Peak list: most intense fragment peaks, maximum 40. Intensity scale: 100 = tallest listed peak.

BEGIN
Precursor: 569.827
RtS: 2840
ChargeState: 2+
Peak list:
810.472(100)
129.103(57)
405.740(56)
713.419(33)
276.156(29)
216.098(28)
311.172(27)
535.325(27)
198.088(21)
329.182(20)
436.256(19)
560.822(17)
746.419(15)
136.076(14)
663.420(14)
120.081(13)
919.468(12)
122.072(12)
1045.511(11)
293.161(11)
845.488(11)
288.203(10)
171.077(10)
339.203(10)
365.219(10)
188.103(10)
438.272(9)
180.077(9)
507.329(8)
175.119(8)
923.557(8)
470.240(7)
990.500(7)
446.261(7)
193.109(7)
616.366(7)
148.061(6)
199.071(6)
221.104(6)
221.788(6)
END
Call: QSLPPGLAVKE
Assignment confidence: 0.99
Not ruled out: none
Modified residues: none | Formula: C51H87N13O16 | Share of listed intensity explained: 68% | Protein: Large ribosomal subunit protein eL38 (RPL38, P63173) | Protein's organism: Homo sapiens | Neutral mass: 1137.639 Da | Residues whose order the peaks leave open: Q1-S2, G6-L7, A8-V9
Explained peaks: [(810.472, "y8"), (405.740, "y8^2+"), (713.419, "y7"), (276.156, "y2"), (216.098, "b2"), (311.172, "b3-H2O"), (535.325, "internal PPGLAV"), (198.088, "b2-H2O"), (329.182, "b3"), (436.256, "internal PPGLA"), (560.822, "parent-H2O^2+"), (746.419, "b8-H2O"), (845.488, "b9-H2O"), (339.203, "internal PGLA"), (365.219, "internal LPPG"), (188.103, "a2"), (438.272, "internal PGLAV"), (923.557, "y9"), (446.261, "y4"), (616.366, "y6"), (148.061, "y1"), (199.071, "b2-NH3")]

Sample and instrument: The specimen is from Homo sapiens. The sample: material: bladder tissue; method: LC-MS/MS, Q Exactive HF. Fragmentation: HCD.